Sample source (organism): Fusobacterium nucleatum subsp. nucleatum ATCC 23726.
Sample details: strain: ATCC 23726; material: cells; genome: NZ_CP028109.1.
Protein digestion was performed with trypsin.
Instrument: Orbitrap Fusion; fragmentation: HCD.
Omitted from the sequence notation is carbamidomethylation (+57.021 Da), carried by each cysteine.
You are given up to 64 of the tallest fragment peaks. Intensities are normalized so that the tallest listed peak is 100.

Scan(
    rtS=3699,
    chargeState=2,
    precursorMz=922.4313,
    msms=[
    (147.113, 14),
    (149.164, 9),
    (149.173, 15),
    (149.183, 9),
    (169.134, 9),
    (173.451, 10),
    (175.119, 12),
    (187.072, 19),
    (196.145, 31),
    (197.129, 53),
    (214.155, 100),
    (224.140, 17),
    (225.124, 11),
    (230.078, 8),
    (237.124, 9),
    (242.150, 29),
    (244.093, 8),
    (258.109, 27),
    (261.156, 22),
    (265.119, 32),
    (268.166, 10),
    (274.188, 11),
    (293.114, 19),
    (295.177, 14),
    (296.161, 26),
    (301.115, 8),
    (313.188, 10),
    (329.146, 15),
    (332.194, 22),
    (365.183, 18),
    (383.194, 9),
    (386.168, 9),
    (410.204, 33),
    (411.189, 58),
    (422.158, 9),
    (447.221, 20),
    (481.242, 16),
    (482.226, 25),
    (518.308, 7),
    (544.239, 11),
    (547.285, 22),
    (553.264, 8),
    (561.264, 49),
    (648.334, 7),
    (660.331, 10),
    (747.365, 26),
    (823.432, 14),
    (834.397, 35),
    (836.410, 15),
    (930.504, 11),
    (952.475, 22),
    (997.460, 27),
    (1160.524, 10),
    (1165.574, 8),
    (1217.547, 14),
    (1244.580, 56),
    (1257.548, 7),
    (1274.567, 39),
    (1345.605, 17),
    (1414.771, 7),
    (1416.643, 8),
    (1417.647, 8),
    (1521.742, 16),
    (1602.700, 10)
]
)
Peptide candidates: {"QIADAAGGYYSSVNDANK": 0.99}
Modified residues: none
Elemental formula: C78H118N22O30
Mass error: +5.2 ppm
Intensity explained: 62%
Cleavages seen: 16 of 17
From protein: von Willebrand factor type A domain protein (HMPREF0397_0220, D5RAI5)
Position in protein: 341-358
Precursor neutral mass: 1842.848 Da
Order not fixed by the main ion series: Q1-I2
Peak identities: 147.113: y1, 187.072: int(AD), 214.155: a2, 224.140: b2-H2O, 225.124: b2-NH3, 230.078: int(ND), 242.150: b2, 258.109: int(ADA), 261.156: y2, 295.177: b3-H2O, 296.161: b3-NH3, 301.115: int(NDA), 313.188: b3, 329.146: int(VND), 332.194: y3, 410.204: b4-H2O, 411.189: b4-NH3, 447.221: y4, 481.242: b5-H2O, 482.226: b5-NH3, 544.239: y5-NH3, 553.264: b6-NH3, 561.264: y5, 660.331: y6, 747.365: y7, 834.397: y8, 997.460: y9, 1160.524: y10, 1217.547: y11, 1257.548: y12-NH3, 1274.567: y12, 1345.605: y13, 1416.643: y14, 1417.647: y14+i, 1602.700: y16